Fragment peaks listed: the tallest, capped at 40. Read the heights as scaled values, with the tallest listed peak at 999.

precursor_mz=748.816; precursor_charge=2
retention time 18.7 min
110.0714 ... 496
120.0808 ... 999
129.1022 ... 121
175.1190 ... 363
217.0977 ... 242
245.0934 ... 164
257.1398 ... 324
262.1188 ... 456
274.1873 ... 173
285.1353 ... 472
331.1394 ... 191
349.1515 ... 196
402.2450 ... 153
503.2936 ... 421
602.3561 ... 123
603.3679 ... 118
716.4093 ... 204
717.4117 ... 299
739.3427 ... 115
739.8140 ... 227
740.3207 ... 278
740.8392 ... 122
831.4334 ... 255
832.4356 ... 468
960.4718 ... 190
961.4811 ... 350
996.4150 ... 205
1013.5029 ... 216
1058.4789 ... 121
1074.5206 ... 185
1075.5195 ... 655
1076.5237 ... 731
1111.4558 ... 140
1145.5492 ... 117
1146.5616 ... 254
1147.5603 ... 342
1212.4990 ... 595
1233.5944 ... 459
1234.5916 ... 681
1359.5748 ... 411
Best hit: HFTDSESPC[Carbamidomethyl]FNR [90%]
Molecular formula: C63H89N19O22S; Backbone bonds with an ion: 5 of 11; Protein's organism: Mus musculus; Order taken from the database: S5-N11
Labelled peaks: 110.0714 [imm. H], 120.0808 [imm. F], 175.1190 [y1], 257.1398 [a2], 285.1353 [b2], 739.8140 [parent-H2O^2+], 740.3207 [parent-H2O^2+ isotope], 996.4150 [y8], 1111.4558 [y9], 1212.4990 [y10], 1359.5748 [y11]
Another precursor seems to contribute: FNSANEDNVTQVR/2 at m/z 747.36, with 262.1188 [b2], 274.1873 [y2], 349.1515 [b3], 402.2450 [y3], 503.2936 [y4], 716.4093 [y6], 831.4334 [y7], 960.4718 [y8], 1074.5206 [y9]

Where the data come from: Sampled organism(s): Mus musculus. Proteins were subjected to digestion with trypsin. How were the spectra acquired? On Orbitrap Exploris 480, using HCD.